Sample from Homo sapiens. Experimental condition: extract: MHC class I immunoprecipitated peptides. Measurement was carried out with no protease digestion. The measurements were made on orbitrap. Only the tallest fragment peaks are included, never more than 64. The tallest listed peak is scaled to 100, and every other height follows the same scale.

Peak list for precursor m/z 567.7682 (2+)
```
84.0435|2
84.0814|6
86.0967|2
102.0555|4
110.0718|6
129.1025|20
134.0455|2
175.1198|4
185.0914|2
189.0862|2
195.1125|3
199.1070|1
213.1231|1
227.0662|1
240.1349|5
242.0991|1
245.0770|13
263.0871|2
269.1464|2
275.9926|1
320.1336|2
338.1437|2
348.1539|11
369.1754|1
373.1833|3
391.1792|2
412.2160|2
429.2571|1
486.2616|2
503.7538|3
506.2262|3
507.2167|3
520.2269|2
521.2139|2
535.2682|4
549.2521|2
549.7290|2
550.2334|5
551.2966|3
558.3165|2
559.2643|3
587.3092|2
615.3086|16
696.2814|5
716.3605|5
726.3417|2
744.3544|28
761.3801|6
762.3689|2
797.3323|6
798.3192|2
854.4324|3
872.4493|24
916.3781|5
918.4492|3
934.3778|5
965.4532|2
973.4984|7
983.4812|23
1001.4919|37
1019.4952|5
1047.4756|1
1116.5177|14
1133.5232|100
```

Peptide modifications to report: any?
No, nothing to report.

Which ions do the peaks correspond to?
134.0455: y1+, 263.0871: y2+, 391.1792: y3+, 520.2269: y4+, 918.4492: y7+, 1047.4756: y8+, 373.1833: b3+, 486.2616: b4+, 615.3086: b5+, 744.3544: b6+, 872.4493: b7+, 1001.4919: b8+, 245.0770: y2-H2O+, 726.3417: b6-H2O+, 854.4324: b7-H2O+, 983.4812: b8-H2O+, 189.0862: a2+, 716.3605: a6+, 973.4984: a8+, 559.2643: prec-NH3++, 84.0435: immonium E-H2O, 84.0814: immonium K-NH3, 86.0967: immonium L/I, 102.0555: immonium E

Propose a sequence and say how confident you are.
SERLEEKED
Certainty: very high